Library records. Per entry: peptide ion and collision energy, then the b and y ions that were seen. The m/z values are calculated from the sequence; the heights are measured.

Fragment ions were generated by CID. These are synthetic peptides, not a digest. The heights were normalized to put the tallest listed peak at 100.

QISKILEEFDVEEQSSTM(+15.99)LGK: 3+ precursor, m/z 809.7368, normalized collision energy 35
<peaks>
242.150(1) "b2"
317.218(26) "y3"
329.182(4) "b3"
342.226(1) "b6^2"
370.186(2) "y7^2"
434.216(4) "y8^2"
457.277(5) "b4"
464.254(27) "y4"
471.269(4) "b8^2"
544.803(5) "b9^2"
563.258(5) "y10^2"
565.301(39) "y5"
570.361(6) "b5"
602.316(26) "b10^2"
612.792(8) "y11^2"
651.851(12) "b11^2"
652.333(86) "y6"
670.306(1) "y12^2"
683.445(12) "b6"
716.372(40) "b12^2"
739.365(100) "y7"
743.840(18) "y13^2"
780.893(43) "b13^2"
844.923(49) "b14^2"
867.424(52) "y8"
888.439(51) "b15^2"
929.425(4) "y16^2"
931.955(5) "b16^2"
941.530(10) "b8"
982.478(21) "b17^2"
996.467(38) "y9"
1050.014(4) "y18^2"
1055.996(28) "b18^2"
1088.599(12) "b9"
1093.530(7) "y19^2"
1125.509(48) "y10"
1141.049(52) "b20^2"
1203.626(10) "b10"
1224.578(6) "y11"
1302.694(16) "b11"
1339.605(6) "y12"
1431.737(8) "b12"
1486.673(1) "y13"
1560.779(2) "b13"
1775.870(1) "b15"
1862.902(1) "b16"
</peaks>

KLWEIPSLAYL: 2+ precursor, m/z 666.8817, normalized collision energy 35
<peaks>
242.186(4) "b2"
295.165(18) "y2"
366.202(3) "y3"
384.226(1) "b6^2"
428.266(3) "b3"
479.286(2) "y4"
484.284(1) "b8^2"
519.803(9) "b9^2"
557.308(12) "b4"
566.318(2) "y5"
601.334(100) "b10^2"
670.392(9) "b5"
767.445(1) "b6"
776.455(9) "y7"
854.477(2) "b7"
905.498(2) "y8"
967.561(8) "b8"
1038.598(37) "b9"
1091.577(3) "y9"
1201.662(3) "b10"
1204.661(1) "y10"
</peaks>

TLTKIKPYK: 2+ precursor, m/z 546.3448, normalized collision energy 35
<peaks>
215.139(16) "b2"
268.166(3) "y4^2"
279.186(4) "b5^2"
310.176(4) "y2"
316.187(12) "b3"
343.234(7) "b6^2"
388.755(4) "y6^2"
391.760(6) "b7^2"
407.229(55) "y3"
439.279(100) "y7^2"
444.282(18) "b4"
473.292(22) "b8^2"
495.821(21) "y8^2"
535.324(57) "y4"
557.366(39) "b5"
648.408(49) "y5"
685.461(33) "b6"
776.503(30) "y6"
782.513(7) "b7"
877.551(74) "y7"
945.577(49) "b8"
990.635(1) "y8"
</peaks>

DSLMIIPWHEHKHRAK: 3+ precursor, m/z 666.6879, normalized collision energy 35
<peaks>
203.066(1) "b2"
218.150(1) "y2"
256.159(1) "y4^2"
316.150(9) "b3"
320.206(1) "y5^2"
374.251(2) "y3"
388.736(1) "y6^2"
447.191(9) "b4"
453.257(1) "y7^2"
511.310(7) "y4"
521.786(3) "y8^2"
547.279(1) "b9^2"
560.275(10) "b5"
611.800(2) "b10^2"
614.826(3) "y9^2"
639.405(7) "y5"
663.352(1) "y10^2"
673.359(1) "b6"
719.894(71) "y11^2"
744.377(3) "b12^2"
770.412(2) "b7"
776.436(100) "y12^2"
776.464(100) "y6"
841.957(78) "y13^2"
890.957(1) "b14^2"
898.499(8) "y14^2"
905.506(2) "y7"
926.475(2) "b15^2"
956.491(1) "b8"
1042.565(1) "y8"
1093.550(1) "b9"
1222.593(1) "b10"
1228.645(1) "y9"
1359.651(1) "b11"
</peaks>

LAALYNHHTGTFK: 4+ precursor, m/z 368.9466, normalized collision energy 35
<peaks>
147.113(1) "y1"
185.128(11) "b2"
198.118(1) "y3^2"
256.166(2) "b3"
276.477(1) "y7^3"
277.153(2) "y5^2"
294.181(1) "y2"
307.496(1) "b8^3"
314.491(1) "y8^3"
341.179(2) "b9^3"
345.682(1) "y6^2"
360.186(6) "b10^3"
369.250(1) "b4"
392.211(1) "b7^2"
393.868(1) "b11^3"
395.229(1) "y3"
406.540(8) "y10^3"
414.212(3) "y7^2"
430.219(100) "y11^3"
442.891(1) "b12^3"
452.250(1) "y4"
453.898(79) "y12^3"
460.741(1) "b8^2"
471.233(4) "y8^2"
511.264(1) "b9^2"
532.313(1) "b5"
539.775(1) "b10^2"
552.765(18) "y9^2"
553.298(18) "y5"
590.299(1) "b11^2"
609.307(7) "y10^2"
644.825(1) "y11^2"
663.833(1) "b12^2"
680.344(1) "y12^2"
690.357(1) "y6"
783.415(1) "b7"
827.416(1) "y7"
920.474(1) "b8"
941.459(1) "y8"
</peaks>